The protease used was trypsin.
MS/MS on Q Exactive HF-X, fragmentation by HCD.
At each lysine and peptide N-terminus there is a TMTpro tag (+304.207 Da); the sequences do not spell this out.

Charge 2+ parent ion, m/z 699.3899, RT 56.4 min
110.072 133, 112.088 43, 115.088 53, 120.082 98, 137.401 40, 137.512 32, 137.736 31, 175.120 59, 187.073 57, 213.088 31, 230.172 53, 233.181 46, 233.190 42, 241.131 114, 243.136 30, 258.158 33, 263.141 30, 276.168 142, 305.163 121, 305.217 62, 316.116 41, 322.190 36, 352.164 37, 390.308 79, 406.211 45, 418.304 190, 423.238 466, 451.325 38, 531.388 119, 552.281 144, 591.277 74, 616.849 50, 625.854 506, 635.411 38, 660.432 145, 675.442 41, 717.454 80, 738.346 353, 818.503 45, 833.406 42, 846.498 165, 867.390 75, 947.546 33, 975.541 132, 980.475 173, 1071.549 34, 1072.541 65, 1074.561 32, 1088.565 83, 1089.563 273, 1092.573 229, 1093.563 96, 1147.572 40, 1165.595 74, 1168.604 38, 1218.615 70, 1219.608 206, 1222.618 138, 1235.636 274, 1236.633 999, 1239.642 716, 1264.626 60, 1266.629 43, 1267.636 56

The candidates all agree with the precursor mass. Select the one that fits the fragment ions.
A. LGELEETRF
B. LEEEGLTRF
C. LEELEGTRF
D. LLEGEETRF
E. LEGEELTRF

The answer is D. How many b and y ions does each candidate match? 9 for A, 6 for B, 6 for C, 13 for D and 6 for E.

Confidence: firm
Fragment ions:
- 112.088: R-17 immonium
- 120.082: F immonium
- 305.163: y2-17
- 305.217: whole tag
- 316.116: int(EGE)
- 322.190: y2
- 390.308: a1
- 406.211: y3-17
- 418.304: b1
- 423.238: y3
- 531.388: b2
- 552.281: y4
- 616.849: b8^2
- 660.432: b3
- 717.454: b4
- 738.346: y6
- 818.503: a5
- 846.498: b5
- 867.390: y7
- 947.546: a6
- 975.541: b6
- 980.475: y8